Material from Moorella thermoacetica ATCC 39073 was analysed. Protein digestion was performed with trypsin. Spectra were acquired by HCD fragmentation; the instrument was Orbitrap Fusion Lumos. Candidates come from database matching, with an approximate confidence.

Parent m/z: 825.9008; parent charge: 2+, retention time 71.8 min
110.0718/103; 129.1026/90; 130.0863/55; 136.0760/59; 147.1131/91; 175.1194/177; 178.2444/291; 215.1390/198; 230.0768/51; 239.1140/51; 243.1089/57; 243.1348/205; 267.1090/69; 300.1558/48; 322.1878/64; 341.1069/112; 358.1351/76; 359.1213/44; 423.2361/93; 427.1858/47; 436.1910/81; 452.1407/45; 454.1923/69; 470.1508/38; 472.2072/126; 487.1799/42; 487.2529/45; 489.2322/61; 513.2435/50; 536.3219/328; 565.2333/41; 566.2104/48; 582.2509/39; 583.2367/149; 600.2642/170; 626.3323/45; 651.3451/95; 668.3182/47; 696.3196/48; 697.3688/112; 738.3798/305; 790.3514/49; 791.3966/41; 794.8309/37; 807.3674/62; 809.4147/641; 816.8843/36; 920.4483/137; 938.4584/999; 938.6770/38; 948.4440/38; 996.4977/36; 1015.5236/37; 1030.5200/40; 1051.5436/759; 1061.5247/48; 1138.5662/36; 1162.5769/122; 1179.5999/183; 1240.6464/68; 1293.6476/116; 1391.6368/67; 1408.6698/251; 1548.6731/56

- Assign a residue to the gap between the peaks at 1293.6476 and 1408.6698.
  The spacing of 115.0222 matches aspartate (D), whose residue mass is 115.0269.

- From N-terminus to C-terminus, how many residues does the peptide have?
  A total of 14 residues.

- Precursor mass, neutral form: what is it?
  Neutral mass: 1649.787 Da; formula: (m/z − 1.00728) × 2.

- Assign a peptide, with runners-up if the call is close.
  1) LEDNQLEASDLTFR: 0.99

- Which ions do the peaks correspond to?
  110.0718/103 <none>; 129.1026/90 <none>; 130.0863/55 <none>; 136.0760/59 <none>; 147.1131/91 <none>; 175.1194/177 <y1>; 178.2444/291 <none>; 215.1390/198 <a2>; 230.0768/51 <internal DN>; 239.1140/51 <none>; 243.1089/57 <internal NQ>; 243.1348/205 <b2>; 267.1090/69 <none>; 300.1558/48 <none>; 322.1878/64 <y2>; 341.1069/112 <none>; 358.1351/76 <internal DNQ>; 359.1213/44 <internal EDN>; 423.2361/93 <y3>; 427.1858/47 <none>; 436.1910/81 <none>; 452.1407/45 <none>; 454.1923/69 <b4-18>; 470.1508/38 <none>; 472.2072/126 <b4>; 487.1799/42 <internal EDNQ>; 487.2529/45 <none>; 489.2322/61 <none>; 513.2435/50 <none>; 536.3219/328 <y4>; 565.2333/41 <none>; 566.2104/48 <none>; 582.2509/39 <b5-18>; 583.2367/149 <b5-17>; 600.2642/170 <b5>; 626.3323/45 <none>; 651.3451/95 <y5>; 668.3182/47 <none>; 696.3196/48 <b6-17>; 697.3688/112 <none>; 738.3798/305 <y6>; 790.3514/49 <none>; 791.3966/41 <none>; 794.8309/37 <none>; 807.3674/62 <none>; 809.4147/641 <y7>; 816.8843/36 <none>; 920.4483/137 <y8-18>; 938.4584/999 <y8>; 938.6770/38 <none>; 948.4440/38 <none>; 996.4977/36 <none>; 1015.5236/37 <none>; 1030.5200/40 <none>; 1051.5436/759 <y9>; 1061.5247/48 <none>; 1138.5662/36 <none>; 1162.5769/122 <y10-17>; 1179.5999/183 <y10>; 1240.6464/68 <none>; 1293.6476/116 <y11>; 1391.6368/67 <y12-17>; 1408.6698/251 <y12>; 1548.6731/56 <none>

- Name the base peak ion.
  The m/z 938.4584 peak is y8, meaning the last 8 residues (EASDLTFR), charge 1+.

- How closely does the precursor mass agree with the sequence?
  The expected m/z is 825.9021, making the error -1.6 ppm.